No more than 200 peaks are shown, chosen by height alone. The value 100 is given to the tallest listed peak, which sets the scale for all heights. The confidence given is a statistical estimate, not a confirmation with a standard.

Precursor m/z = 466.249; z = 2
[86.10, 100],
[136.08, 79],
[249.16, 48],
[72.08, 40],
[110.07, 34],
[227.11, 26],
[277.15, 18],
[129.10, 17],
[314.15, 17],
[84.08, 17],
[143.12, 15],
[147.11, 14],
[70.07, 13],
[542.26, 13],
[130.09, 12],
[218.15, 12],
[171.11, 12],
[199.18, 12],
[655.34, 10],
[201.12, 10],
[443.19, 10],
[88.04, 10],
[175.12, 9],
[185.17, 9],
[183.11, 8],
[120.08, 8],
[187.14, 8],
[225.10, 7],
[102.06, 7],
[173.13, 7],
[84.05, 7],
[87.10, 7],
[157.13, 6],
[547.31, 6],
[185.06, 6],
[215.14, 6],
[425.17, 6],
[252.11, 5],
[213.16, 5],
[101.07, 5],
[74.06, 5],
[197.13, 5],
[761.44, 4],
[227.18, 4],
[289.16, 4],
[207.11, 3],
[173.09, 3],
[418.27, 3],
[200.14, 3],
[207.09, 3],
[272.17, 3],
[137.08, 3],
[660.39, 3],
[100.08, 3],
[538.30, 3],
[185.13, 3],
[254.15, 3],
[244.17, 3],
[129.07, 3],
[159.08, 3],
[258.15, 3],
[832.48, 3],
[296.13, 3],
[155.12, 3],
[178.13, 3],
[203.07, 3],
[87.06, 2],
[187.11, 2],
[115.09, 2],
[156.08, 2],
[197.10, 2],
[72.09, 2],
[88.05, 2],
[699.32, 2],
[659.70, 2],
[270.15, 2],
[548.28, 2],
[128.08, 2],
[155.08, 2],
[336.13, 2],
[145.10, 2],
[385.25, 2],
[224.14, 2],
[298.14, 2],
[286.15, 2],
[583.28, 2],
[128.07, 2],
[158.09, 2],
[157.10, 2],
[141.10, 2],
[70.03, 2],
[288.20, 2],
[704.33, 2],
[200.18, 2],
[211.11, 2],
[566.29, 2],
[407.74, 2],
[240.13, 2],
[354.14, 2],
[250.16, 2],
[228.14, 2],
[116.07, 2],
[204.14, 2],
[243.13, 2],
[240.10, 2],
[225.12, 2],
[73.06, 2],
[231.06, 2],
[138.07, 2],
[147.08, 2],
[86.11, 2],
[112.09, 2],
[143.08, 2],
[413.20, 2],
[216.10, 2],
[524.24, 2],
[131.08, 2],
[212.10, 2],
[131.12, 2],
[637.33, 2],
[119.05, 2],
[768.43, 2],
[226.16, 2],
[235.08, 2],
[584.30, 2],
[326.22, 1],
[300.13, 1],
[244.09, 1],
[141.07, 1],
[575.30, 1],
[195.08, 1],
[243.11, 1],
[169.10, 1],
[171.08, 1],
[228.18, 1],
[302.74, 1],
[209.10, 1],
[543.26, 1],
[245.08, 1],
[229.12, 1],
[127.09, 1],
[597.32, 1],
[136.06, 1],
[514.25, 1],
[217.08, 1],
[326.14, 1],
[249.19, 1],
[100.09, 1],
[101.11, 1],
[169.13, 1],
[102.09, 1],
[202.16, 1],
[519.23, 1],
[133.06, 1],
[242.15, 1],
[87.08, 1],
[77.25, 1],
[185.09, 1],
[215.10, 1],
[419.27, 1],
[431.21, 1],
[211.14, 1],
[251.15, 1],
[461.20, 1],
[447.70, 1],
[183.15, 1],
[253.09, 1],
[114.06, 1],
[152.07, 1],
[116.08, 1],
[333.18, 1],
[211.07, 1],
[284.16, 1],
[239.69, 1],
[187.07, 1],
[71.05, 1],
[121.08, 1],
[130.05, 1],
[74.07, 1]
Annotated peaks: y2 +HA (227.11), y3 +S (314.15), y4 +E (443.19), y5 +V (542.26), y6 +I (655.34), y7 +L (768.43), b2 +YL (277.15), y2-H2O (209.10), y3-H2O (296.13), y5-H2O (524.24), y6-H2O (637.33), a2 (249.16), int IV-CO (185.17), int SH-CO (197.10), int LI-CO (199.18), int VE-CO (201.12), int SH-H2O (207.09), int VE-H2O (211.11), int IV (213.16), int ES (217.08), int SH (225.10), int LI (227.18), int VE (229.12), int ESH-H2O (336.13), int ESH (354.14), Imm-V (72.08), Imm-E-H2O (84.05), Imm-L/I (86.10), Imm-E (102.06), Imm-H (110.07), Imm-Y (136.08), Imm-Y 13C (137.08), int LI-CO 13C (200.18), int LI 13C (228.18), a2 13C (250.16), y5 13C (543.26)
First choice: YLIVESHA
Reliability: firm
Mods: none
Chemical formula: C43H66N10O13
Intensity explained: 53%
Backbone bonds with an ion: 6 of 7
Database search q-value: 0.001
Precursor neutral mass: 930.483 Da
Order not shown by the fragments: H7-A8
Likely also present: VATIESLAK, 2+, precursor 466.28. Ions: y1 (147.11), b2 (171.11), y2 (218.15), y4 (418.27), y5 (547.31), y6 (660.39), y7 (761.44), y8 (832.48)

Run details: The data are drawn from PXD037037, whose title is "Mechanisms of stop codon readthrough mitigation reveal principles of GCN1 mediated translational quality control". Species listed for the study: Caenorhabditis elegans and Homo sapiens. Protease: trypsin. The peptide ions were fragmented by HCD; the mass spectrometer was Q Exactive HF.